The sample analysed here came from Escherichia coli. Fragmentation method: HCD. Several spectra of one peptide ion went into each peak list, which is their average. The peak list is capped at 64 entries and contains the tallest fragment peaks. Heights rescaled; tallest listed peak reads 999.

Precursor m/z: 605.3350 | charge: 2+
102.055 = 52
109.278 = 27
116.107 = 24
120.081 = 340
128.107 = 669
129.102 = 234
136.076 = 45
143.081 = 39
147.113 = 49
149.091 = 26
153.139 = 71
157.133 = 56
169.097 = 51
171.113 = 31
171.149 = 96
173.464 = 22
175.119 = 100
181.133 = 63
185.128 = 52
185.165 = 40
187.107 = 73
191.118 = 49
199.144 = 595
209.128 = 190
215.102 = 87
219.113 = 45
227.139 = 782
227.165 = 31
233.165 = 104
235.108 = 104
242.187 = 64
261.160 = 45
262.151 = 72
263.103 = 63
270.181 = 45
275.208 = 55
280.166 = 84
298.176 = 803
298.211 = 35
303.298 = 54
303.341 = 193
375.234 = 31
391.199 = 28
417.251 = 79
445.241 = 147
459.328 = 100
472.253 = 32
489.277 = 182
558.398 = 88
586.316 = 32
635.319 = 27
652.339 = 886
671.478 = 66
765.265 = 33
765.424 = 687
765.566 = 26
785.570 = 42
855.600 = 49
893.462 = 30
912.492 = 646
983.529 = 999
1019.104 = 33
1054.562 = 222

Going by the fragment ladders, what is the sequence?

The uncharged mass of the precursor at m/z 605.3350 (2+) is 1208.655 Da.

The y ladder begins at 19.018 (water plus a proton) and is read from the C-terminus:
y1 175.119: +156.101 = R
y2 262.151: +87.032 = S
y3 375.234: +113.083 = L/I
y4 489.277: +114.043 = N
y5 652.339: +163.062 = Y
y6 765.424: +113.085 = L/I
y7 912.492: +147.068 = F
y8 983.529: +71.037 = A
y9 1054.562: +71.033 = A
From the last y ion to the whole peptide (MH+): 155.10 = L/I with the terminal +42.01

b series, read from the N-terminus, beginning at a proton (1.007):
b(n) 227.139: +226.132 = residues left unassigned
b(n) 298.176: +71.037 = A
b(n) 445.241: +147.065 = F

Record: peptide (ac)-LAAFIYNLSR, matched; mass 1208.655 Da, calculated. These steps cannot tell L from I.

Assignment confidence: 99%
Fragment matches:
- 175.119: y1
- 262.151: y2
- 375.234: y3
- 489.277: y4
- 652.339: y5
- 765.424: y6
- 912.492: y7
- 983.529: y8
- 1054.562: y9
- 227.139: b2
- 298.176: b3
- 445.241: b4
- 472.253: y4-NH3
- 635.319: y5-NH3
- 209.128: b2-H2O
- 280.166: b3-H2O
- 128.107: a1
- 199.144: a2
- 270.181: a3
- 417.251: a4
- 143.081: int. AA
- 191.118: int. AF-CO
- 219.113: int. AF
- 233.165: int. FI-CO
- 261.160: int. FI
- 391.199: int. IYN
- 120.081: imm F
- 136.076: imm Y